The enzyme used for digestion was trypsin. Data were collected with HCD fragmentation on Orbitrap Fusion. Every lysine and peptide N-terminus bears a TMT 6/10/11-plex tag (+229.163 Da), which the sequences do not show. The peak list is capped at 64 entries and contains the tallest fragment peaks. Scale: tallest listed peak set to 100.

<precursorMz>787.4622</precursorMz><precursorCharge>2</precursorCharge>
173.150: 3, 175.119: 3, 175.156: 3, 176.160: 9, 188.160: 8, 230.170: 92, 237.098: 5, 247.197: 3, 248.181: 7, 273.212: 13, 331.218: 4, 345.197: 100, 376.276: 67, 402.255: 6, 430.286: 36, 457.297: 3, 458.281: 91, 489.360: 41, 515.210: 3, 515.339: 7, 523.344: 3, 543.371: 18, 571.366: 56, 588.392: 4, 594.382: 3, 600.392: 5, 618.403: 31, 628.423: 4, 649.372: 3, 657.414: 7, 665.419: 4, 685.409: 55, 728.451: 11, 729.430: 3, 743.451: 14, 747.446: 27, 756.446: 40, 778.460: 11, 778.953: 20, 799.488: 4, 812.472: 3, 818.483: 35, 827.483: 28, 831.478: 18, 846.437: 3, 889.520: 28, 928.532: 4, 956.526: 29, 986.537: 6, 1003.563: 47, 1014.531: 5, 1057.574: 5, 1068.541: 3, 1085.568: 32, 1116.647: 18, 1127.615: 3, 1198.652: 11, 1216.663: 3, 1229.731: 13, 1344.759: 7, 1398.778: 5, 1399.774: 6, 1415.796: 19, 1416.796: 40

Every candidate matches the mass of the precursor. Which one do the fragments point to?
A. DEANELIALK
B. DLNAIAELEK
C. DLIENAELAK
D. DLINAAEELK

DLINAAEELK, option D. Ion types: b and y; matched: 8 for A, 12 for B, 10 for C and 18 for D.

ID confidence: firm
What each peak is: 376.276 = y1; 489.360 = y2; 618.403 = y3; 747.446 = y4; 818.483 = y5; 889.520 = y6; 1003.563 = y7; 1116.647 = y8; 1229.731 = y9; 345.197 = b1; 458.281 = b2; 571.366 = b3; 685.409 = b4; 756.446 = b5; 827.483 = b6; 956.526 = b7; 1085.568 = b8; 1198.652 = b9; 600.392 = y3-H2O; 729.430 = y4-H2O; 986.537 = y7-NH3; 1068.541 = b8-NH3; 430.286 = a2; 543.371 = a3; 657.414 = a4; 728.451 = a5; 799.488 = a6; 928.532 = a7; 1057.574 = a8; 778.460 = p-H2O²⁺; 778.953 = p-NH3²⁺; 230.170 = cleaved tag